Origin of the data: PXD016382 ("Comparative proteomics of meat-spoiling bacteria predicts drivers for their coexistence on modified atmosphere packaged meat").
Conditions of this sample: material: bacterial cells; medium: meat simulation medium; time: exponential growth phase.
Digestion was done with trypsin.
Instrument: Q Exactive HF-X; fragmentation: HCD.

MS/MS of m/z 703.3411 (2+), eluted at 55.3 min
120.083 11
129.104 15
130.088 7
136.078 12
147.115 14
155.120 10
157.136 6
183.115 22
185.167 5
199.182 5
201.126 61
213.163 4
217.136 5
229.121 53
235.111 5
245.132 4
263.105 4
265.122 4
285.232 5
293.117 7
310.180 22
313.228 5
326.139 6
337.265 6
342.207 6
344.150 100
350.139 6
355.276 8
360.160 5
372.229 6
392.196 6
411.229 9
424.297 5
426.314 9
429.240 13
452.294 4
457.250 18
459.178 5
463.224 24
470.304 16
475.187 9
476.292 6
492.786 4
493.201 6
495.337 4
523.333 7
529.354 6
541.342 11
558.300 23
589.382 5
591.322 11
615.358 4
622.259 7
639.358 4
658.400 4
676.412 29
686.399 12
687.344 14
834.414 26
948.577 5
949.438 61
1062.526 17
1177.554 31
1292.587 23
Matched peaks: imm F at 120.083, y1-18 at 129.104, y1-17 at 130.088, imm Y at 136.078, y1 at 147.115, a2 at 201.126, b2 at 229.121, DF-28 internal at 235.111, DF internal at 263.105, y2 at 310.180, b3-18 at 326.139, b3 at 344.150, y3 at 457.250, DDID internal at 459.178, DFET internal at 493.201, y4 at 558.300, y5 at 687.344, y6 at 834.414, y7 at 949.438, y8 at 1062.526, y9 at 1177.554, y10 at 1292.587
Potential peptides:
- LDDIDFETFYK [0.99]
Formula: C66H92N12O22
Theoretical neutral mass: 1404.6449 Da
Explained intensity: 62%
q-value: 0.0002
Source protein: Metal-dependent carboxypeptidase (RAK27_17710, A0AAW9K7C6)
Protein positions: 329-339
Taxon: Carnobacterium maltaromaticum
Residues the ladder does not order: none